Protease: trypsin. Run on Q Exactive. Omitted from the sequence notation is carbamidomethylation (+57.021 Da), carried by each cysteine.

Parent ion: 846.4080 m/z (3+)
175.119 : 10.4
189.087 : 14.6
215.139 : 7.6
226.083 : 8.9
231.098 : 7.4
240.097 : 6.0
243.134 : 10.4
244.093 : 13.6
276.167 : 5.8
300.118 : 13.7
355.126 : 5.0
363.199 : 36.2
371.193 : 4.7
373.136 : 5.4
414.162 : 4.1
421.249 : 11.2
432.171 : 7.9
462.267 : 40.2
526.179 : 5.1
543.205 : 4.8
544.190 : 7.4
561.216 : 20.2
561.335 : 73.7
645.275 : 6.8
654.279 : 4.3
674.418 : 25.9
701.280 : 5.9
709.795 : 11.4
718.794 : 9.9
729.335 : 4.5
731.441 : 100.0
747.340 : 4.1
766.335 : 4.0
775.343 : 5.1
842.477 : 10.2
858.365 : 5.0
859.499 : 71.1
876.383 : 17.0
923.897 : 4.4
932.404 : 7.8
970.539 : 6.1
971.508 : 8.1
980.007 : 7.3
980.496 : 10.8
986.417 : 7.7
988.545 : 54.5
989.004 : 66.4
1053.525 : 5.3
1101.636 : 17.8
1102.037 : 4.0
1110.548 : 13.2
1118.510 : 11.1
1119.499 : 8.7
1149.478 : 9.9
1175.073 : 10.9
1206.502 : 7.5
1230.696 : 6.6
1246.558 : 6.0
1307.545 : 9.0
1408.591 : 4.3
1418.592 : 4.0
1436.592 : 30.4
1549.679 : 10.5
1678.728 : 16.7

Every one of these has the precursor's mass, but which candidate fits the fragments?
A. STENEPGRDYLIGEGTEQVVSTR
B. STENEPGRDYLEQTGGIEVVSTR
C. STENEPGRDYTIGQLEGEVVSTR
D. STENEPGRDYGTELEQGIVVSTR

Selected: D, STENEPGRDYGTELEQGIVVSTR.

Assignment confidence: very high
Fragment annotation: 175.119 y1, 189.087 b2, 215.139 int EL-CO, 226.083 int EN-H2O, 231.098 int TE, 243.134 int EL, 244.093 int EN, 276.167 y2, 300.118 b3-H2O, 355.126 int ENE-H2O, 363.199 y3, 371.193 int LEQ, 373.136 int ENE, 414.162 b4-H2O, 421.249 y8-H2O++, 432.171 b4, 462.267 y4, 543.205 b5-H2O, 544.190 b5-NH3, 561.216 b5, 561.335 y5, 645.275 b12-H2O++, 654.279 b12++, 674.418 y6, 709.795 b13-H2O++, 718.794 b13++, 731.441 y7, 766.335 b14-H2O++, 775.343 b14++, 842.477 y8-NH3, 859.499 y8, 923.897 b17-NH3++, 932.404 b17++, 970.539 y9-H2O, 971.508 y9-NH3, 980.007 y18-H2O++, 980.496 y18-NH3++, 986.417 b9, 988.545 y9, 989.004 y18++, 1053.525 y19++, 1102.037 y20-NH3++, 1110.548 y20++, 1149.478 b10, 1175.073 y21++, 1206.502 b11, 1307.545 b12, 1408.591 a13, 1418.592 b13-H2O, 1436.592 b13, 1549.679 b14, 1678.728 b15